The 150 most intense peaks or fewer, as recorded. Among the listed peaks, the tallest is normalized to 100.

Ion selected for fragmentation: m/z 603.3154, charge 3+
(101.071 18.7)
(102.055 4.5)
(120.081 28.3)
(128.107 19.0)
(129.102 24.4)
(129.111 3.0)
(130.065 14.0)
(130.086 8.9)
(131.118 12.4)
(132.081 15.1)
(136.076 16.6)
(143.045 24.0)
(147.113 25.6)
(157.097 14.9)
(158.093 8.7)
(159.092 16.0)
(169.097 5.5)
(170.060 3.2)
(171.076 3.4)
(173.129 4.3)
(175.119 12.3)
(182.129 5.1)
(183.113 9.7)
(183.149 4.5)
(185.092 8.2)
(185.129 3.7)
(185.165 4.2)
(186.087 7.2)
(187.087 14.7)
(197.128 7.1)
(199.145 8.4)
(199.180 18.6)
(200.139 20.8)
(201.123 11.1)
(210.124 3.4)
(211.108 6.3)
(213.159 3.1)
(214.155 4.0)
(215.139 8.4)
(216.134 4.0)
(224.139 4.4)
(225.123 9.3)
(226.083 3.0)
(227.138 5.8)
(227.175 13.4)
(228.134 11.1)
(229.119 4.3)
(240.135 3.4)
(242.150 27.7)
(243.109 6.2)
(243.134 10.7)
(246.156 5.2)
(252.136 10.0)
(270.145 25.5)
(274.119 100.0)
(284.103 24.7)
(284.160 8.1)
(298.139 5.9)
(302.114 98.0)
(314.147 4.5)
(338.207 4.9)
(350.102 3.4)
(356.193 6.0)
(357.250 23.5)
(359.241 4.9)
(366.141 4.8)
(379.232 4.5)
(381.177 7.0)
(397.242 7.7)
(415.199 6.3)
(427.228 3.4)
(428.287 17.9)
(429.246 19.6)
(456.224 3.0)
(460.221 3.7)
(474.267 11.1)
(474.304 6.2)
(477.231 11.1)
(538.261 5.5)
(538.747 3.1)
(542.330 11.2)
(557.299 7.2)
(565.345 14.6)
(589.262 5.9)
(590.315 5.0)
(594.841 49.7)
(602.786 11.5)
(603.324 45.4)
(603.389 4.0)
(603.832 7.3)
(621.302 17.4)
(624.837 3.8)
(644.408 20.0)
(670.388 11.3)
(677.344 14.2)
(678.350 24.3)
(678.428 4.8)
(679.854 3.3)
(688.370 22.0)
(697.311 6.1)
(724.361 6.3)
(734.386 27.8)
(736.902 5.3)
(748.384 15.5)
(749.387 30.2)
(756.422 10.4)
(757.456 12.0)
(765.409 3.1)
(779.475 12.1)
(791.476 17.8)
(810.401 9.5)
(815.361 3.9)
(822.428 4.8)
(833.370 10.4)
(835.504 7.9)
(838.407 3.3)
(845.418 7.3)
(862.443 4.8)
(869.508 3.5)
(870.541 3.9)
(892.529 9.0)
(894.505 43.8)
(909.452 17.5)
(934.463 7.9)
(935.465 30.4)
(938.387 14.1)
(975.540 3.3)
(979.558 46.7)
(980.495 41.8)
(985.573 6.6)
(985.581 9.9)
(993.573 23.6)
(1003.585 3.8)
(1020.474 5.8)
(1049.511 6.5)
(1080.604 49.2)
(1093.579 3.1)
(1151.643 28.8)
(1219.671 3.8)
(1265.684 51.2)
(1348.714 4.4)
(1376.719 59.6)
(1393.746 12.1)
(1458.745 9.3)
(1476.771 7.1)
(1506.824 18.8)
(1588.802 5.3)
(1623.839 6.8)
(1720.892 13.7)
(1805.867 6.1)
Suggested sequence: DWLQNASVDTLHAPIK
Posterior probability: 0.99
Mods: none
Chemical formula: C81H126N22O25
Calculated monoisotopic mass: 1806.9264 Da
Mass error: -1.1 ppm
Matched intensity: 36%
Measured neutral mass: 1806.924 Da
Residues whose order the peaks leave open: D1-W2, P14-I15
Peak identities: 147.113: y1 | 357.250: y3 | 428.287: y4 | 565.345: y5 | 678.428: y6 | 779.475: y7 | 894.505: y8 | 993.573: y9 | 1080.604: y10 | 1151.643: y11 | 1265.684: y12 | 1393.746: y13 | 1506.824: y14 | 302.114: b2 | 415.199: b3 | 815.361: b7 | 129.102: y1-H2O | 130.086: y1-NH3 | 624.837: y12-NH3++ | 1376.719: y13-NH3 | 688.370: y13-H2O++ | 284.103: b2-H2O | 274.119: a2 | 314.147: int. QNA | 356.193: int. LQN | 427.228: int. LQNA | 101.071: immonium Q | 159.092: immonium W

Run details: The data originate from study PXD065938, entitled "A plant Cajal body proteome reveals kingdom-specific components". Sample source (organism): Nicotiana benthamiana. Conditions of this sample: material: leaf nuclear fractions and isolated Cajal bodies; extract: fluorescence-activated sorted nuclei and particles, crosslink reversed; method: label-free, Orbitrap Exploris 480, top20 HCD; pooled peak list. Protease for the digest: trypsin. These are deconvoluted peaks, so an ion of higher charge, the precursor included, can appear at its 1+ m/z.